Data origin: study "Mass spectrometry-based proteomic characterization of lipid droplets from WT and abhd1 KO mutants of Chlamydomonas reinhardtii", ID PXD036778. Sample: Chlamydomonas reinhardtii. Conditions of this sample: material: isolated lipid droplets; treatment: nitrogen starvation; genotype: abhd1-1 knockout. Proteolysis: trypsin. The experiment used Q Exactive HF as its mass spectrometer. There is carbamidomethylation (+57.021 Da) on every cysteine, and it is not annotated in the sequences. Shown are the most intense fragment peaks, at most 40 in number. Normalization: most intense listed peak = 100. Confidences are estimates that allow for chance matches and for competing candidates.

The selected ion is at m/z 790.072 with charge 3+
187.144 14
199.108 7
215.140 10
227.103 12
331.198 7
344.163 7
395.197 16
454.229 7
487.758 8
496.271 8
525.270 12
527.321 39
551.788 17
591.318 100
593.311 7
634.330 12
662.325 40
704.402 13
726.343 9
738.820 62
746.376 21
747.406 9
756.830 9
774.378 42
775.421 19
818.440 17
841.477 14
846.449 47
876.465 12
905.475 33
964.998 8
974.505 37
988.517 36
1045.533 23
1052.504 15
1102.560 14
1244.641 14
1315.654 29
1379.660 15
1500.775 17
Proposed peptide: ITPEINAHLAQQM[+15.9949]SNLPVM[+15.9949]TK
Match confidence: 0.90
Mods: oxidation on M13 and oxidation on M19 | Chemical formula: C101H170N28O33S2 | Calculated mass: 2367.1927 Da | Cleavages seen: 9 of 20 | From protein: ATP synthase subunit alpha (atpA, Q96550) | Protein positions: 549-569 | Protein's organism: Chlamydomonas reinhardtii | Stretches of unproven order: I1-T2, P3-H8, A10-Q12, P17-V18, M19-K21
Peak annotations:
  187.144 a2
  215.140 b2
  331.198 y3-64
  344.163 internal PVM[+15.9949]
  395.197 y3
  454.229 internal PEIN
  525.270 internal PEINA
  527.321 y5-64
  591.318 y5
  662.325 internal PEINAH
  704.402 y6
  818.440 y7
  841.477 y8-64
  876.465 b8
  905.475 y8
  988.517 y9-64
  1052.504 y9
  1102.560 b20-18^2+
  1379.660 y12